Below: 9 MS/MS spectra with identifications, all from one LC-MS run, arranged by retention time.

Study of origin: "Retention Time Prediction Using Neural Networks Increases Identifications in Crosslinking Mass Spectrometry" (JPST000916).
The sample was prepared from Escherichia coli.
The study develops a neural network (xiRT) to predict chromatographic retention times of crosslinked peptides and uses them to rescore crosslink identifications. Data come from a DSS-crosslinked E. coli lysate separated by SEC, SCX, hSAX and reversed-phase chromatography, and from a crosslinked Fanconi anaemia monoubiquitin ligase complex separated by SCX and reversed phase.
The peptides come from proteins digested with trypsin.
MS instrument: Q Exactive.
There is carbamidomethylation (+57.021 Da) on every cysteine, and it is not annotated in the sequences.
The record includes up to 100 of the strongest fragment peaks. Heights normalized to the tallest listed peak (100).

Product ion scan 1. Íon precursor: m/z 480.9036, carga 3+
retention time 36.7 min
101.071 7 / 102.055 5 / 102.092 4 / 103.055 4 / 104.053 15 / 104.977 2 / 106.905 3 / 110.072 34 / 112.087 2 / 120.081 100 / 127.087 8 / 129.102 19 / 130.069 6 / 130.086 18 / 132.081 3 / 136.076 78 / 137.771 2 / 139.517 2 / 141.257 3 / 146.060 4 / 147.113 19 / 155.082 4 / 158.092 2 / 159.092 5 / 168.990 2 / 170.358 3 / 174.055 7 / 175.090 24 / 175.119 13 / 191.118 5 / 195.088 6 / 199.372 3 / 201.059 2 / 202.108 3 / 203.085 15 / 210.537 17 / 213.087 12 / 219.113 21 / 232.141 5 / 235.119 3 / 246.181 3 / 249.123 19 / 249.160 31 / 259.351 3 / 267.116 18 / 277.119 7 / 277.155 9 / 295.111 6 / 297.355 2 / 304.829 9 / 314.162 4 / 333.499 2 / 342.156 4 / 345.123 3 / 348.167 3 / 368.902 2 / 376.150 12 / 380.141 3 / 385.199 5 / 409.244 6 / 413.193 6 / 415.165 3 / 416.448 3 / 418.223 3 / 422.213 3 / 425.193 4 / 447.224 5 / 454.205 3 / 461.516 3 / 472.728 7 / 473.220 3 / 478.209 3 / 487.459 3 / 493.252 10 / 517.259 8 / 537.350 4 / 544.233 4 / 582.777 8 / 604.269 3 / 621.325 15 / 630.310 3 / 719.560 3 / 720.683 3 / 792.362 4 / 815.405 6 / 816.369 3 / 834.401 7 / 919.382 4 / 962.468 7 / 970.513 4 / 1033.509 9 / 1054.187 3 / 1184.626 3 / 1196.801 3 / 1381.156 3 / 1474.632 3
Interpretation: IYMAFGHPDYVK - confident, 99%
Molecular formula: C69H97N15O17S | Organism: Escherichia coli | Neutral mass: 1439.689 Da
Peak annotations: 120.081 -> F immonium, 136.076 -> Y immonium, 110.072 -> H immonium, 249.160 -> a_2, 175.090 -> internal MA-CO, 219.113 -> internal AF, 147.113 -> y_1, 129.102 -> y_1-H2O, 267.116 -> internal YM-CO, 130.086 -> y_1-NH3, 104.053 -> M immonium, 621.325 -> y_5, 203.085 -> internal MA, 376.150 -> internal PDY, 213.087 -> internal PD, 1033.509 -> y_9, 277.155 -> b_2, 582.777 -> y_10^2+, 517.259 -> y_9^2+, 962.468 -> y_8, 195.088 -> internal GH, 413.193 -> internal AFGH, 409.244 -> y_3, 815.405 -> y_7, 295.111 -> internal YM, 191.118 -> internal AF-CO, 342.156 -> internal FGH, 235.119 -> internal HP, 246.181 -> y_2

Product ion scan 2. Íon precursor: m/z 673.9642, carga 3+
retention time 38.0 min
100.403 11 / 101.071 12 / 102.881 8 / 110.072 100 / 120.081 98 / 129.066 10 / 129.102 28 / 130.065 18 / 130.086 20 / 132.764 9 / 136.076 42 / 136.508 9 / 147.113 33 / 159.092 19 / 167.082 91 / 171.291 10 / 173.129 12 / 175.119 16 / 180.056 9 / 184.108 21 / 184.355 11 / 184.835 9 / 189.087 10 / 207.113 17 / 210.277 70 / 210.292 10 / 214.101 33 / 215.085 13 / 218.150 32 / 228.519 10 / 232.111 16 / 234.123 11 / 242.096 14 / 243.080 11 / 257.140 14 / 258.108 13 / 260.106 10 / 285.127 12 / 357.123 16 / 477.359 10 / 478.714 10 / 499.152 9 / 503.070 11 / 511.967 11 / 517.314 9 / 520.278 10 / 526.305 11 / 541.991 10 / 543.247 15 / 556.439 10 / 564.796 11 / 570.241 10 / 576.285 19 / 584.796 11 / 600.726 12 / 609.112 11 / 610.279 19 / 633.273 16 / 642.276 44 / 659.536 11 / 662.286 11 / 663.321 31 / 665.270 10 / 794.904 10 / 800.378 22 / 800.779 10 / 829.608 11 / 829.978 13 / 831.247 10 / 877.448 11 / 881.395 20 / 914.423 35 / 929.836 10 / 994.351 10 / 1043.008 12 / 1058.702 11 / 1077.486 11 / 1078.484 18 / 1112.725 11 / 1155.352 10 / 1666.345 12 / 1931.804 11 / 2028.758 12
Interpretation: QMNSTSFFYNHSSQWR - fairly confident, 90%
Molecular formula: C89H122N26O27S | Organism: Escherichia coli | Neutral mass: 2018.871 Da
Peak annotations: 110.072 -> H immonium, 120.081 -> F immonium, 136.076 -> Y immonium, 914.423 -> y_7, 663.321 -> y_5, 800.378 -> y_6, 159.092 -> W immonium, 576.285 -> y_4, 232.111 -> a_2, 175.119 -> y_1, 357.123 -> b_3-NH3, 242.096 -> b_2-H2O, 101.071 -> a_1, 243.080 -> b_2-NH3, 1077.486 -> y_8, 260.106 -> b_2

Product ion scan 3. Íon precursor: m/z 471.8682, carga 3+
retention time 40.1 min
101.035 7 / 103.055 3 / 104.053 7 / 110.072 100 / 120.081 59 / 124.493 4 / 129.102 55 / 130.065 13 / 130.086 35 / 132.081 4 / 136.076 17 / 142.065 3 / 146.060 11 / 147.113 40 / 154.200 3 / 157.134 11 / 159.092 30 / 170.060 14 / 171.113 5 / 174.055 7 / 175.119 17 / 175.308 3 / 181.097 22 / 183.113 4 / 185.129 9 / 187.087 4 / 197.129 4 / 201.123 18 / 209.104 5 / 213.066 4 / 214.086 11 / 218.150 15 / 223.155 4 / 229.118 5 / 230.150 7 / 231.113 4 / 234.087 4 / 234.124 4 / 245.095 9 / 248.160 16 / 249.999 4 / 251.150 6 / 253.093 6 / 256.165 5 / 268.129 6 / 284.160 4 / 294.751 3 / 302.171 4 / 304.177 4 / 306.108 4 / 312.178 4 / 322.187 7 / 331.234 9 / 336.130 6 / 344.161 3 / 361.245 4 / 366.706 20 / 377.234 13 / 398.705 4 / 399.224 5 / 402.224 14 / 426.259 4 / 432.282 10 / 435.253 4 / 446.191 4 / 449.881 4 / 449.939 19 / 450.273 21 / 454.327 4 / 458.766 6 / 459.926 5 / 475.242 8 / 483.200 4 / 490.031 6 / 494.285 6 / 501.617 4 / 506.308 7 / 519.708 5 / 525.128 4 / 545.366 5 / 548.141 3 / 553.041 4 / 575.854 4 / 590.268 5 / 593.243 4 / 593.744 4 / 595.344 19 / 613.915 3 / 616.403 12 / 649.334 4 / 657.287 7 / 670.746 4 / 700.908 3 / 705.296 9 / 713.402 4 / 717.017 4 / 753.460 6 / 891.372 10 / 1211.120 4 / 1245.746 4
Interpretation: VEFM[Oxidation]WDDYHR - confident, 99%
Molecular formula: C64H84N16O19S | Organism: Escherichia coli | Neutral mass: 1412.583 Da
Peak annotations: 110.072 -> H immonium, 120.081 -> F immonium, 159.092 -> W immonium, 201.123 -> a_2, 175.119 -> y_1, 136.076 -> Y immonium, 891.372 -> y_6, 705.296 -> y_5, 475.242 -> y_3, 104.053 -> M immonium, 519.708 -> y_7^2+, 590.268 -> y_4, 229.118 -> b_2, 593.744 -> y_8^2+ M+1, 312.178 -> y_2, 593.243 -> y_8^2+, 446.191 -> y_6^2+
Probably mixed in: M[Oxidation]PTSLIHALALTK (3+, m/z 471.27): 147.113 -> y_1, 245.095 -> b_2, 248.160 -> y_2, 361.245 -> y_3, 432.282 -> y_4, 545.366 -> y_5, 616.403 -> y_6, 753.460 -> y_7

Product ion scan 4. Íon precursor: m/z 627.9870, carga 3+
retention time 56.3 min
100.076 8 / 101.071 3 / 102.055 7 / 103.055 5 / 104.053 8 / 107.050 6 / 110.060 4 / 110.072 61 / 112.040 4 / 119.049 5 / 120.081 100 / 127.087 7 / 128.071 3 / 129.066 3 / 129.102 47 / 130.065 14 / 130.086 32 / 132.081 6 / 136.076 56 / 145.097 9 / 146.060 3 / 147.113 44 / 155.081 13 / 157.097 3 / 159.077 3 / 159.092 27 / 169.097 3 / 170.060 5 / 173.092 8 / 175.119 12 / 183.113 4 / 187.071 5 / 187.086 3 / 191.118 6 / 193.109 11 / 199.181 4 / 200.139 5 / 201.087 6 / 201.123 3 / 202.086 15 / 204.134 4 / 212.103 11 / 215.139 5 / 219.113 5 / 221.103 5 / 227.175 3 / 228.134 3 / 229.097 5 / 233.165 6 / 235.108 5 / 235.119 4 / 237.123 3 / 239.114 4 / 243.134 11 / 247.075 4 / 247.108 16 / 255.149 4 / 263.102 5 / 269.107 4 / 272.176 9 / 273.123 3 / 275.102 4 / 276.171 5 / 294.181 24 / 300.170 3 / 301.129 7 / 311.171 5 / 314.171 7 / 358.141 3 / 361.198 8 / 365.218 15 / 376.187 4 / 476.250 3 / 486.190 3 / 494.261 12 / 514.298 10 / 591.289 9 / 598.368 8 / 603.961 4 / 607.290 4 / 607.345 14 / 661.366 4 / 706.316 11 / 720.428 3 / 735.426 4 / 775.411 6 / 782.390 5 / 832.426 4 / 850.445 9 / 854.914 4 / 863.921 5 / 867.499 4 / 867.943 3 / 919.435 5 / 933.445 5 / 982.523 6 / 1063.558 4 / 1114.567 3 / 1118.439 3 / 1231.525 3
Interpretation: KGPFSLYGVNIDTEWR - fairly confident, 90%
Molecular formula: C87H128N22O25 | Organism: Escherichia coli | Neutral mass: 1880.939 Da
Peak annotations: 120.081 -> F immonium, 136.076 -> Y immonium, 159.092 -> W immonium, 175.119 -> y_1, 706.316 -> y_5, 591.289 -> y_4, 850.445 -> b_8, 361.198 -> y_2, 102.055 -> E immonium, 775.411 -> b_7-H2O, 933.445 -> y_7, 1063.558 -> b_10, 169.097 -> b_2-NH3

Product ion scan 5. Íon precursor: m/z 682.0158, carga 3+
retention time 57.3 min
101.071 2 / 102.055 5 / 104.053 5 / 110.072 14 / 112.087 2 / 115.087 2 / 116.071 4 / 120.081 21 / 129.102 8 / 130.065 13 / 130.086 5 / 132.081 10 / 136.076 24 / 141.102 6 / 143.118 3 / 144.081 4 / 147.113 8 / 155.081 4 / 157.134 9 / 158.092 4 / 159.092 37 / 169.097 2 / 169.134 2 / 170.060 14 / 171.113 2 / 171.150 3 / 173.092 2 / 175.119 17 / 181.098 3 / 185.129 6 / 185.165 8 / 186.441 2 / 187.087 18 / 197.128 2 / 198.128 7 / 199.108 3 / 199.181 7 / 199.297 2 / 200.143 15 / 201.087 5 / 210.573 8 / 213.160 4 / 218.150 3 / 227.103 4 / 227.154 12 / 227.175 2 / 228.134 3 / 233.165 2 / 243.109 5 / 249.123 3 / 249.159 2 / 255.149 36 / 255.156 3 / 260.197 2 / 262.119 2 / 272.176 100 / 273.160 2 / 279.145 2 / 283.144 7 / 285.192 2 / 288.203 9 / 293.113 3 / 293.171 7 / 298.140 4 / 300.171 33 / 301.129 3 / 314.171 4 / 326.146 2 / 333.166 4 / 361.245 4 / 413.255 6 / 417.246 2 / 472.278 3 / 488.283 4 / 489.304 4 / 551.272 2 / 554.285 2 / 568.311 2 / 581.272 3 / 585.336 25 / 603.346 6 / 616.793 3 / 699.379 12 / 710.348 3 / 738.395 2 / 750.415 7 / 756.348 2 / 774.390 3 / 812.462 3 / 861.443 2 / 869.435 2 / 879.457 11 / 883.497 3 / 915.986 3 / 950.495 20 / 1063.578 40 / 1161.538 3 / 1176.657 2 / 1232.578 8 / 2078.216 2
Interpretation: MGPGLHYLYEAINPAELR - confident, 99%
Molecular formula: C93H142N24O26S | Organism: Escherichia coli | Neutral mass: 2043.026 Da
Peak annotations: 585.336 -> y_5, 136.076 -> Y immonium, 175.119 -> y_1, 110.072 -> H immonium, 699.379 -> y_6, 288.203 -> y_2, 1232.578 -> b_11, 293.171 -> y_5^2+, 102.055 -> E immonium, 104.053 -> M immonium, 488.283 -> y_4, 158.092 -> y_1-NH3, 581.272 -> b_10^2+, 812.462 -> y_7, 883.497 -> y_8, 616.793 -> b_11^2+, 1161.538 -> b_10, 869.435 -> b_8, 112.087 -> R-NH3 immonium, 568.311 -> y_5-NH3, 417.246 -> y_3, 756.348 -> b_7

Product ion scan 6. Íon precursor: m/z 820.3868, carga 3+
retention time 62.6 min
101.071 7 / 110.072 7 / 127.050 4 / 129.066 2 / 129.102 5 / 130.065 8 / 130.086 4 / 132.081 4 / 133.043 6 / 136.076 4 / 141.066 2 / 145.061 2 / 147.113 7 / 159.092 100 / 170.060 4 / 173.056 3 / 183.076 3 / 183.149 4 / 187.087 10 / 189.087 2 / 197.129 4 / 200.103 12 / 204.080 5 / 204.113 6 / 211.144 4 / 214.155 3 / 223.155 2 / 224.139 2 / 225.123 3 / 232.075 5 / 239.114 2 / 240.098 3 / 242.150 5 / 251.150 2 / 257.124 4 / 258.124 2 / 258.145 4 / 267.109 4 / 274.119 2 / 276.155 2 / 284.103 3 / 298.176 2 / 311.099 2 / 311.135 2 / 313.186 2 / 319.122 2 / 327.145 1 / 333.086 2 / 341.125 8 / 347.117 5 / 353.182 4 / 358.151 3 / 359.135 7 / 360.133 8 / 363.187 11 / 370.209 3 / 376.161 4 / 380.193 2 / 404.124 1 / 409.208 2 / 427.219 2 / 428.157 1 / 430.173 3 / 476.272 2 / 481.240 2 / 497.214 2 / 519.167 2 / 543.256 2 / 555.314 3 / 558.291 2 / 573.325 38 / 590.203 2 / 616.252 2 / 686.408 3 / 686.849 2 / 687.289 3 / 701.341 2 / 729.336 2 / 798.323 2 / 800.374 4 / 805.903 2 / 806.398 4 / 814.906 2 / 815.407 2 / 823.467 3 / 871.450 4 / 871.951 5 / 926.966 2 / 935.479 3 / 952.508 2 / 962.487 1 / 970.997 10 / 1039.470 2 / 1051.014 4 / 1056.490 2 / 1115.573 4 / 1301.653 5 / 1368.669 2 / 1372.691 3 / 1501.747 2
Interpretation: GDWCAQLQQAWYEHIPLSEK - confident, 99%
Molecular formula: C111H159N29O33S | Neutral mass: 2458.139 Da
Peak annotations: 159.092 -> W immonium, 573.325 -> y_5, 200.103 -> internal AQ, 363.187 -> y_3, 970.997 -> y_16^2+, 360.133 -> internal CAQ, 341.125 -> b_3-H2O, 147.113 -> y_1, 101.071 -> Q immonium, 110.072 -> H immonium, 359.135 -> b_3, 133.043 -> C(cam) immonium, 129.102 -> y_1-H2O, 204.080 -> internal CA-CO, 242.150 -> internal QL, 871.951 -> y_14^2+ M+1, 347.117 -> internal WC, 1301.653 -> y_10, 232.075 -> internal CA, 1051.014 -> y_17^2+, 136.076 -> Y immonium, 1115.573 -> y_9, 258.145 -> y_2-H2O, 183.149 -> internal IP-CO, 871.450 -> y_14^2+, 211.144 -> internal IP, 806.398 -> y_13-NH3^2+, 267.109 -> internal EH, 257.124 -> internal QQ, 130.086 -> y_1-NH3, 430.173 -> internal YEH, 935.479 -> y_15^2+, 370.209 -> internal QLQ, 686.408 -> y_6, 173.056 -> b_2, 214.155 -> internal QL-CO, 823.467 -> y_7, 555.314 -> y_5-H2O, 1372.691 -> y_11, 926.966 -> y_15-NH3^2+, 319.122 -> internal WC-CO, 815.407 -> y_13^2+ M+1, 298.176 -> internal PLS, 276.155 -> y_2, 590.203 -> b_5, 251.150 -> internal HI, 952.508 -> y_8, 814.906 -> y_13^2+, 427.219 -> internal PLSE, 558.291 -> y_9^2+, 239.114 -> internal EH-CO, 145.061 -> a_2, 519.167 -> b_4, 805.903 -> y_13-H2O^2+, 223.155 -> internal HI-CO, 616.252 -> internal WYEH, 543.256 -> internal YEHI, 313.186 -> internal AQL, 258.124 -> internal AW, 476.272 -> y_4, 686.849 -> y_11^2+, 380.193 -> internal EHI, 962.487 -> y_16-NH3^2+

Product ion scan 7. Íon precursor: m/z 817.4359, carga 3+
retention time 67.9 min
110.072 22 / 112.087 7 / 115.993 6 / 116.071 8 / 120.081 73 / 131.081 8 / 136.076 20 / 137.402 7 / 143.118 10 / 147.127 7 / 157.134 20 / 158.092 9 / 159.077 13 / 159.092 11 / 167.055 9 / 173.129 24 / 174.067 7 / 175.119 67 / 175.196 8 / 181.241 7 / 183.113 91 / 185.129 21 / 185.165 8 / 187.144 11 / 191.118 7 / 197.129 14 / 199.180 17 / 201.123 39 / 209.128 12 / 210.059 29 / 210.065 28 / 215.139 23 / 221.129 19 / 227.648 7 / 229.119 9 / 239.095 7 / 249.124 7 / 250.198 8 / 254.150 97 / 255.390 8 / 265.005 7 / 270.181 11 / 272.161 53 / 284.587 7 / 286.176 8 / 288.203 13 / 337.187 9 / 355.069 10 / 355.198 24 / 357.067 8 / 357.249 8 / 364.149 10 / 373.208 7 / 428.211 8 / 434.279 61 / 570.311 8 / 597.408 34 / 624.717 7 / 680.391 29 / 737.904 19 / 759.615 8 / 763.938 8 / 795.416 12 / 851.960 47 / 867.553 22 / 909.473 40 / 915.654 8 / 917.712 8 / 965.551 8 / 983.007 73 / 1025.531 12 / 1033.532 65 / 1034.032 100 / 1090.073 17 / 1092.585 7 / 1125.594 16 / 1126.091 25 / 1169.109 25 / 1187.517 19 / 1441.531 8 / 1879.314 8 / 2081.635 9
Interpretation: ISALTFDLDDTLYDNRPVILR - confident, 99%
Molecular formula: C110H176N28O35 | Organism: Escherichia coli | Neutral mass: 2449.286 Da
Peak annotations: 1034.032 -> y_17^2+ M+1, 254.150 -> b_3-H2O, 183.113 -> b_2-H2O, 120.081 -> F immonium, 983.007 -> y_16^2+, 175.119 -> y_1, 1033.532 -> y_17^2+, 434.279 -> y_7^2+, 272.161 -> b_3, 851.960 -> y_14^2+, 909.473 -> y_15^2+, 201.123 -> b_2, 597.408 -> y_5, 680.391 -> y_11^2+, 1169.109 -> y_20^2+, 1126.091 -> y_19^2+ M+1, 173.129 -> a_2, 215.139 -> internal LT, 867.553 -> y_7, 185.129 -> internal AL, 157.134 -> internal AL-CO, 136.076 -> Y immonium, 737.904 -> y_12^2+, 221.129 -> internal TF-CO, 1090.073 -> y_18^2+, 1125.594 -> y_19^2+, 197.129 -> internal PV, 159.077 -> internal SA, 288.203 -> y_2, 795.416 -> y_13^2+, 187.144 -> internal LT-CO, 364.149 -> internal TFD, 158.092 -> y_1-NH3, 229.119 -> internal DL, 965.551 -> y_8-NH3, 286.176 -> internal ALT, 131.081 -> internal SA-CO, 373.208 -> internal SALT, 112.087 -> R-NH3 immonium, 249.124 -> internal TF

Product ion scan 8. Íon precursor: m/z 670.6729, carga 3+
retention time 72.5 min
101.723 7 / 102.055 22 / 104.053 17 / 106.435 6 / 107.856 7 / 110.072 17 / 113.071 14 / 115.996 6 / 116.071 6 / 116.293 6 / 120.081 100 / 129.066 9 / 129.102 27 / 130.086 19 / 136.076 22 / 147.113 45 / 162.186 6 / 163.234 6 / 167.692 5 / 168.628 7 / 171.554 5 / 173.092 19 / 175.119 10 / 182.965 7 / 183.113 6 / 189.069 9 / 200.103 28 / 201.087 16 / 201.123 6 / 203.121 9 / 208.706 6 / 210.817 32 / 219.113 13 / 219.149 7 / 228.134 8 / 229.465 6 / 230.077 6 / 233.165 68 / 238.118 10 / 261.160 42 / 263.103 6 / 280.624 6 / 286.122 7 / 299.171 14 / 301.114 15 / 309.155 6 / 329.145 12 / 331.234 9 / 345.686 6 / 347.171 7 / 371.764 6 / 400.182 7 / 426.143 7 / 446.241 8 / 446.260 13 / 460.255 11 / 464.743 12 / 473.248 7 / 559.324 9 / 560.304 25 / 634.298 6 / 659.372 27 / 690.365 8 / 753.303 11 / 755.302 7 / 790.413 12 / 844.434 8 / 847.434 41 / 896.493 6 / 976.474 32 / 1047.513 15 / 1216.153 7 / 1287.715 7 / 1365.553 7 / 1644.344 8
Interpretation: LFAQVMATTAEGMVNDALK - confident, 99%
Molecular formula: C87H144N22O28S2 | Organism: Escherichia coli | Neutral mass: 2008.997 Da
Peak annotations: 120.081 -> F immonium, 233.165 -> a_2, 147.113 -> y_1, 261.160 -> b_2, 847.434 -> y_8, 976.474 -> y_9, 200.103 -> internal AQ, 659.372 -> y_6, 129.102 -> y_1-H2O, 560.304 -> y_5, 102.055 -> E immonium, 130.086 -> y_1-NH3, 173.092 -> internal AT, 104.053 -> M immonium, 201.087 -> internal AE, 1047.513 -> y_10, 301.114 -> internal NDA, 299.171 -> internal AQV, 446.260 -> y_4, 219.113 -> internal FA, 329.145 -> internal VND, 790.413 -> y_7, 460.255 -> b_4, 331.234 -> y_3, 189.069 -> internal GM, 559.324 -> b_5, 844.434 -> b_8-H2O, 228.134 -> internal QV, 446.241 -> internal FAQV, 690.365 -> b_6, 347.171 -> internal FAQ, 400.182 -> internal VNDA, 230.077 -> internal ND

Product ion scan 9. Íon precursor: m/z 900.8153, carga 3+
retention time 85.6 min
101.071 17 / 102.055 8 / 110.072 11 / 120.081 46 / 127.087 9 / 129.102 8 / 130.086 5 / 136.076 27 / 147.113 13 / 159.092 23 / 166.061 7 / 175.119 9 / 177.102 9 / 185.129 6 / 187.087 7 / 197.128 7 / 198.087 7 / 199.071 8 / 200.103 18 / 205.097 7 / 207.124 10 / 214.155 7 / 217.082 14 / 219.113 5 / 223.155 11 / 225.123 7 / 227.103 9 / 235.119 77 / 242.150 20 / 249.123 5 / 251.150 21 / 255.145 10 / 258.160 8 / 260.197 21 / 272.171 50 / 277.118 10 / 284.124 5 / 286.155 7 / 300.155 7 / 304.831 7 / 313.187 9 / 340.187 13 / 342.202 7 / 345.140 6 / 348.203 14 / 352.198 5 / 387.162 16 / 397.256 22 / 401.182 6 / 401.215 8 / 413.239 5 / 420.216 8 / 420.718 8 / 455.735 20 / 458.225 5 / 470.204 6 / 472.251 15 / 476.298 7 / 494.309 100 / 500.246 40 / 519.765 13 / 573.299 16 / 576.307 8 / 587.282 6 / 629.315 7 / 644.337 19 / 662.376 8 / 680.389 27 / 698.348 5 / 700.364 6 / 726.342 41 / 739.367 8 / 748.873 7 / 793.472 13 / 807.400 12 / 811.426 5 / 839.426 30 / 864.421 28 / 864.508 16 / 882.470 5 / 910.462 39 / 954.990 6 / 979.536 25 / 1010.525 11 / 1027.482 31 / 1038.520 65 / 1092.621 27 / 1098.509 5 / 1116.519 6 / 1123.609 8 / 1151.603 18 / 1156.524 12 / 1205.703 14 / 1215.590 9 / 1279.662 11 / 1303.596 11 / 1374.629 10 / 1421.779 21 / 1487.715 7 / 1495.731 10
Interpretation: DRDIPELAQLQSEILDAIWPHLK - confident, 99%
Molecular formula: C122H194N32O37 | Organism: Escherichia coli | Neutral mass: 2699.424 Da
Peak annotations: 494.309 -> y_4, 235.119 -> internal PH, 1038.520 -> b_9, 726.342 -> b_6, 500.246 -> b_4, 910.462 -> b_8, 839.426 -> b_7, 680.389 -> y_5, 1092.621 -> y_9, 979.536 -> y_8, 159.092 -> W immonium, 397.256 -> y_3, 1421.779 -> y_12, 251.150 -> internal HL, 260.197 -> y_2, 455.735 -> b_8^2+, 242.150 -> internal QL, 200.103 -> internal AQ, 1151.603 -> b_10, 101.071 -> Q immonium, 387.162 -> b_3, 864.508 -> y_7, 472.251 -> a_4, 1205.703 -> y_10, 217.082 -> internal SE, 348.203 -> internal PHL, 793.472 -> y_6, 519.765 -> b_9^2+, 147.113 -> y_1, 340.187 -> internal IPE, 1279.662 -> b_11, 110.072 -> H immonium, 223.155 -> internal HL-CO, 1010.525 -> a_9, 207.124 -> internal PH-CO, 1495.731 -> b_13, 313.187 -> internal LAQ, 227.103 -> internal PE, 1123.609 -> a_10, 102.055 -> E immonium, 739.367 -> b_13-H2O^2+, 576.307 -> b_10^2+, 420.718 -> b_7^2+ M+1, 199.071 -> internal SE-H2O, 420.216 -> b_7^2+, 129.102 -> y_1-H2O, 300.155 -> internal LDA, 214.155 -> internal QL-CO, 476.298 -> y_4-H2O, 342.202 -> internal ILD, 345.140 -> internal QSE, 185.129 -> internal LA, 458.225 -> internal LQSE, 882.470 -> a_8, 413.239 -> internal ILDA, 130.086 -> y_1-NH3, 811.426 -> a_7, 698.348 -> a_6